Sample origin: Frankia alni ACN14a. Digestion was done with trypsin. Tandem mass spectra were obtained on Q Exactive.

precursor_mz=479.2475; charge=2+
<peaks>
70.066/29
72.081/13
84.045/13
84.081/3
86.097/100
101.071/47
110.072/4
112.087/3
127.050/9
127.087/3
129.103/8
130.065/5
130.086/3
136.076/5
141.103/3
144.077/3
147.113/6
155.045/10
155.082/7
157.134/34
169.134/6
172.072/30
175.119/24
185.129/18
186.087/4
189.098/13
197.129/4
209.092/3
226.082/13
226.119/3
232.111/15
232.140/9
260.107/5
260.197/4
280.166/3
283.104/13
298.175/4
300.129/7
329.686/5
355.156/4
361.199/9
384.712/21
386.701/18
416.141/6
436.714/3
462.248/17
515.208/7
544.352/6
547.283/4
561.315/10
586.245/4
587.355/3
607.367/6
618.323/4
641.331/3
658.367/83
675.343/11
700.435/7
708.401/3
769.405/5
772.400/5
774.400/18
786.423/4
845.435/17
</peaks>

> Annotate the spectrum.
imm. P 70.066; imm. V 72.081; imm. Q-17 84.045; imm. Q 101.071; imm. R-17 112.087; a2 144.077; b2-17 155.045; b2 172.072; y1 175.119; int(PVT-18) 280.166; b3-17 283.104; int(PVT) 298.175; b3 300.129; y5^2 329.686; y2 361.199; y6-18^2 384.712; y3 462.248; y4 561.315; y5 658.367; y6-17 769.405; y6 786.423

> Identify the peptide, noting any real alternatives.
{"GNQPVTWR": 0.99}

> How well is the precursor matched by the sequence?
The theoretical value, m/z 479.2487, yields a relative error of -2.5 ppm.

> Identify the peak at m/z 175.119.
You are looking at y1 at m/z 175.119, which corresponds to the last residue (R), charge 1+.

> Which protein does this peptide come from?
Iron-sulfur cluster carrier protein (FRAAL6085, Q0RCW5), residues 195 to 202.

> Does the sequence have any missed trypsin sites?
Missed cleavages: none.